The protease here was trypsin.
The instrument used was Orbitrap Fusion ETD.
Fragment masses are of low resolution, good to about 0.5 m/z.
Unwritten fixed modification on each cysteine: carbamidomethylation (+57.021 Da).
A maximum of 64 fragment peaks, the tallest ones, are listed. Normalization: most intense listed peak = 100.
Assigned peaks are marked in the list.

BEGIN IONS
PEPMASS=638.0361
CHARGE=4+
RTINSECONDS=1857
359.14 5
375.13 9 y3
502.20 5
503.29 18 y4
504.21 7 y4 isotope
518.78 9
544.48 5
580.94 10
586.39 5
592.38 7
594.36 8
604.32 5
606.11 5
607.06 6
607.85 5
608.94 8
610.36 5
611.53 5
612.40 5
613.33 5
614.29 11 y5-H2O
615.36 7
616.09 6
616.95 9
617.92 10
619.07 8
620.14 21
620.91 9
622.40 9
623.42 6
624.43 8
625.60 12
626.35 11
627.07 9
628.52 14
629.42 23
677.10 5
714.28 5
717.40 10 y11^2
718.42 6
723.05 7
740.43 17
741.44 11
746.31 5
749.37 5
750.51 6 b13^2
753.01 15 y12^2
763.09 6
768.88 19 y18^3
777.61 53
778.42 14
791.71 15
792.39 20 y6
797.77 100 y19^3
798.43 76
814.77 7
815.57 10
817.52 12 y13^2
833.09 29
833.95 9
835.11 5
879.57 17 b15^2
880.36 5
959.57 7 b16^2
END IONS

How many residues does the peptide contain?
The peptide is 21 residues long.

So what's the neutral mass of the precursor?
With 1.00728 as the proton mass, (m/z − 1.00728) × 4 = 2548.115 Da.

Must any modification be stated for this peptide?
Nope.

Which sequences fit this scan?
SASYKYSEEANRIEECEQAER
Estimated probability: 0.99
Next best: none

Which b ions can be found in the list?
b13, b15 and b16.

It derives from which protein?
ERO1-like protein alpha (Ero1a, Q8R180), residues 115 to 135.

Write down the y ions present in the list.
y3, y4, y6, y11, y12, y13, y18 and y19.

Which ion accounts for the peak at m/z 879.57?
m/z: 879.57 | Ion: b15^2 | Description: the first 15 residues (SASYKYSEEANRIEE), charge 2+